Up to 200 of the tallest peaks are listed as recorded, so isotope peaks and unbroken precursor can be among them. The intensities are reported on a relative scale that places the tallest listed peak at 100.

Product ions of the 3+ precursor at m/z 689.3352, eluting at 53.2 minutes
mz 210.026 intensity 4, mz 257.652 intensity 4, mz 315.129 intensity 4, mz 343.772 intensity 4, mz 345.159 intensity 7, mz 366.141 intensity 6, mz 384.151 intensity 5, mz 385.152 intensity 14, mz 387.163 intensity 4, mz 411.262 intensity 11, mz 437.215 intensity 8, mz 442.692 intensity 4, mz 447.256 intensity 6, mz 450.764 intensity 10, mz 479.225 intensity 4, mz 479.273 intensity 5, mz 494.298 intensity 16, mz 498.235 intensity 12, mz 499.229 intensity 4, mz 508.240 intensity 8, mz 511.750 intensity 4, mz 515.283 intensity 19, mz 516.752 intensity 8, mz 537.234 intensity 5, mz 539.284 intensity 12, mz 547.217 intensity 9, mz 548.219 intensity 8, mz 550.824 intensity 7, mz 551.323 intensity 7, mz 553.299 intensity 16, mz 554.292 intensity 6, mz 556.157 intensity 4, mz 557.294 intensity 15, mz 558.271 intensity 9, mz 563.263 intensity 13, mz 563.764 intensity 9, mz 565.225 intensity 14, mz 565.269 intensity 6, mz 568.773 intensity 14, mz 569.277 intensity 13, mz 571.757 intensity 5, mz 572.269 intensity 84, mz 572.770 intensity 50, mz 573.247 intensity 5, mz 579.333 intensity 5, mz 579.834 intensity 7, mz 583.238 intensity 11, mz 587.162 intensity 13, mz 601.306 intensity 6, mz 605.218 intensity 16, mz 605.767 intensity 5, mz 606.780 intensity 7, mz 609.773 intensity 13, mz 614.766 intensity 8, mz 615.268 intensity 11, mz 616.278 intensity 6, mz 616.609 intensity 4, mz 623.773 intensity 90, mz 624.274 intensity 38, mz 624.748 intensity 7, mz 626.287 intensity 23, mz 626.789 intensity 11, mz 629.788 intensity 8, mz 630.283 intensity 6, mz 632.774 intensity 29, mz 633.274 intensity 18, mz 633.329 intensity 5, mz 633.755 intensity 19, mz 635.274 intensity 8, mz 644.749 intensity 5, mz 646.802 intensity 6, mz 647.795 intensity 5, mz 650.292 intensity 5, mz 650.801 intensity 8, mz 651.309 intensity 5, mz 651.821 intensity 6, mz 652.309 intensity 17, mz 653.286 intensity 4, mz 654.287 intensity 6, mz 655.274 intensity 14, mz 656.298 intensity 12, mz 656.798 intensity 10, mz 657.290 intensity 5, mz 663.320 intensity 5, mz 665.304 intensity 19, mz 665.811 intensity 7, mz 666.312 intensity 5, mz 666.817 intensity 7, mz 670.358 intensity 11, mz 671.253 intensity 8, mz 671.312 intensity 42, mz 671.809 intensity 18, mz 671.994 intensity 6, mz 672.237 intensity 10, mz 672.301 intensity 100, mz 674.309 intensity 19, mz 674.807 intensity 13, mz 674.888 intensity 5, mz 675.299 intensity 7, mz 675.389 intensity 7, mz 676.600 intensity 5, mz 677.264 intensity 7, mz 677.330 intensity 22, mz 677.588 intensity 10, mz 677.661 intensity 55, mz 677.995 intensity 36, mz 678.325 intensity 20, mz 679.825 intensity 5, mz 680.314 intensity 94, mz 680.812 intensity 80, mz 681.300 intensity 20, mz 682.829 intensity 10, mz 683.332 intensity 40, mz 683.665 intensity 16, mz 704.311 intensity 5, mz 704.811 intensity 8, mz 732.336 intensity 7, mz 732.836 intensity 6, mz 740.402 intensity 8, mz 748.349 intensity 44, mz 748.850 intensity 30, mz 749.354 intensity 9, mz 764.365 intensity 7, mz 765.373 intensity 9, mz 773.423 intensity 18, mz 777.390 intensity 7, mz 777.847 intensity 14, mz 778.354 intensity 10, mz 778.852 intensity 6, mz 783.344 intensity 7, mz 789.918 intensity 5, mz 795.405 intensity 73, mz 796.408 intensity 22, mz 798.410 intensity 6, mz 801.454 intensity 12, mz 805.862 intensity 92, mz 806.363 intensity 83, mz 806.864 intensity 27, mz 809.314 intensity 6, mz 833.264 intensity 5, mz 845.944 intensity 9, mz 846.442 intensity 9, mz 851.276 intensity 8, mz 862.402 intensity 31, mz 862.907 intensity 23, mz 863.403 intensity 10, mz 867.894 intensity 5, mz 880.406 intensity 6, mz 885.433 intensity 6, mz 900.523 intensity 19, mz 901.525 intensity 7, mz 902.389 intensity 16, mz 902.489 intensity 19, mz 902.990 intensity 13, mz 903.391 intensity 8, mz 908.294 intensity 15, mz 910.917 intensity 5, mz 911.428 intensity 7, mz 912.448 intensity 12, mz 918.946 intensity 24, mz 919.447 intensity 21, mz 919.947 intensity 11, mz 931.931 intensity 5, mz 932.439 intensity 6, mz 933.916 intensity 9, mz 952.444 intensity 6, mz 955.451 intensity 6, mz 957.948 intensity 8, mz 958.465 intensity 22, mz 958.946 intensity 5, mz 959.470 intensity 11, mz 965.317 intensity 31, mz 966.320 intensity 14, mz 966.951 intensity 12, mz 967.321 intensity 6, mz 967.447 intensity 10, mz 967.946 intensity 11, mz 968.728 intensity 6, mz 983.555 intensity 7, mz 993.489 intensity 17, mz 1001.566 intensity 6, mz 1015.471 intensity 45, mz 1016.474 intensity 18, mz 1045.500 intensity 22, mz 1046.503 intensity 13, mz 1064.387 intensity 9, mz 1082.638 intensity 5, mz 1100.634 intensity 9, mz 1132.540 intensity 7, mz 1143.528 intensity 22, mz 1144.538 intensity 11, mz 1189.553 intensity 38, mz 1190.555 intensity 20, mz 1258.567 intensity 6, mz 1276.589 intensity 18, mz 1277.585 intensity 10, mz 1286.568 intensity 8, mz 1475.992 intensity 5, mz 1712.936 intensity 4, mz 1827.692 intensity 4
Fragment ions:
494.298	y(4)
885.433	y(7)
511.750	y(8)(2+)
568.773	y(9)(2+)
626.287	y(10)(2+)
682.829	y(11)(2+)
748.349	y(12)(2+)
805.862	y(13)(2+)
862.402	y(14)(2+)
918.946	y(15)(2+)
674.309	y(11)-17(2+)
553.299	b(5)-18
798.410	b(7)-17
912.448	b(8)-18
646.802	b(11)-18(2+)
777.847	b(13)-18(2+)
683.332	precursor-18(3+)
569.277	y(9)(2+) 13C
626.789	y(10)(2+) 13C
674.807	y(11)-17(2+) 13C
683.665	precursor-18(3+) 13C
748.850	y(12)(2+) 13C
749.354	y(12)(2+) 13C2
778.354	b(13)-18(2+) 13C
778.852	b(13)-18(2+) 13C2
806.363	y(13)(2+) 13C
806.864	y(13)(2+) 13C2
862.907	y(14)(2+) 13C
863.403	y(14)(2+) 13C2
919.447	y(15)(2+) 13C
919.947	y(15)(2+) 13C2
Match: QTLIDMIDNHEFDSLFK (prob. 0.99)
Modified residues: none
Chemical formula: C92H140N22O30S
Cleavages seen: 10 of 16
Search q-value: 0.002
Precursor neutral mass: 2064.984 Da

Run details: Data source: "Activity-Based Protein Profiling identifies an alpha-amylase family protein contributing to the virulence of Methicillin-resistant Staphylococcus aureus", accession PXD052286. The sample derives from Staphylococcus aureus. Live cells labelled with biotinylated probes (2 µM) or DMSO, lysed in RIPA, streptavidin enrichment, on-bead trypsin digestion, C18 cleanup; nanoLC C18 60 min gradient, Orbitrap Exploris 480 DDA Top20; Proteome Discoverer 2.5. The sample: strain: USA300 JE2; material: cells; medium: tryptic soy agar with 100 mM MgCl2; time: 24 h growth; extract: streptavidin enrichment of probe-labelled proteins. Enzyme: trypsin. MS/MS fragmentation: CID.